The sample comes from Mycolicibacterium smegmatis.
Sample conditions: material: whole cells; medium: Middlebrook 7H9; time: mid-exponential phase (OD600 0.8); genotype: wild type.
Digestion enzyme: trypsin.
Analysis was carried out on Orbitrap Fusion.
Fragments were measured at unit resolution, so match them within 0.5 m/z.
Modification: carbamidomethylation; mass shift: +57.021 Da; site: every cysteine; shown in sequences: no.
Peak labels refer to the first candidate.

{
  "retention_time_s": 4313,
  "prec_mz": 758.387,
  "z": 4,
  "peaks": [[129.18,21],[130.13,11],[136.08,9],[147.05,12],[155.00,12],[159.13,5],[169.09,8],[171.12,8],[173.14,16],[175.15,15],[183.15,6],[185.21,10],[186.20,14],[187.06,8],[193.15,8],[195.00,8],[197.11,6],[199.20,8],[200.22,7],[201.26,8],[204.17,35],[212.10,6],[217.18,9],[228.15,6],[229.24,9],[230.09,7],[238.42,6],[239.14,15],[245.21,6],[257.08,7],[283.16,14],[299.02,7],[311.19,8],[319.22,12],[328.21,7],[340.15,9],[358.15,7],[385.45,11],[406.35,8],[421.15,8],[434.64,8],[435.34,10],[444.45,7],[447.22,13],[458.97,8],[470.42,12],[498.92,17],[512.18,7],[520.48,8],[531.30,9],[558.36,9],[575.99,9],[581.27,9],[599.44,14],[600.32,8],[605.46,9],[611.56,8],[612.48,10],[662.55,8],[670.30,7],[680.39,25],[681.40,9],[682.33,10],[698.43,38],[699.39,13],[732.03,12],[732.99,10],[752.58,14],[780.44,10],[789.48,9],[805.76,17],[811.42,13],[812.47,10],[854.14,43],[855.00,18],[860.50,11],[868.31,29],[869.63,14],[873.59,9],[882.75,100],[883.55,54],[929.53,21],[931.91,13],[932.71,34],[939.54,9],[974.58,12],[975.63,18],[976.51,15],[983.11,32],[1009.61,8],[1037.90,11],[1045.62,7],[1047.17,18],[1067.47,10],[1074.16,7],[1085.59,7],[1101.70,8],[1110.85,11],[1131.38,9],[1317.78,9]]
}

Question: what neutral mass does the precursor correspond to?
Mass (neutral) 3029.519 Da, computed as (m/z − 1.00728) × 4.

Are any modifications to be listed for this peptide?
No, there is none to report.

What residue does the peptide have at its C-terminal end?
K = lysine.

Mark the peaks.
129.18 -> y1-H2O, 136.08 -> imm Y, 147.05 -> y1, 186.20 -> y2-H2O, 204.17 -> y2, 239.14 -> b2, 319.22 -> y3, 406.35 -> b8++, 447.22 -> y5, 470.42 -> b10++, 498.92 -> b11++, 512.18 -> b5, 581.27 -> b6-H2O, 698.43 -> b7, 699.39 -> b7 M+1, 732.03 -> y14++, 811.42 -> b8, 854.14 -> y16++, 882.75 -> y17++, 929.53 -> y10, 931.91 -> y18++ or y29+++, 939.54 -> b10, 1067.47 -> b12, 1085.59 -> y11, 1101.70 -> y23-H2O++, 1110.85 -> y23++

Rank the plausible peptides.
1. THGSESVIGAGATVGPFTYLRPGTNLGADGK 99%

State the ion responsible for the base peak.
The peak at m/z 882.75 belongs to y17++, i.e. the last 17 residues (GPFTYLRPGTNLGADGK), charge 2+.

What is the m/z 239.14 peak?
m/z 239.14: b2, the first 2 residues (TH), charge 1+.

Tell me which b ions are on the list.
b2, b5, b7, b8, b10, b11 and b12.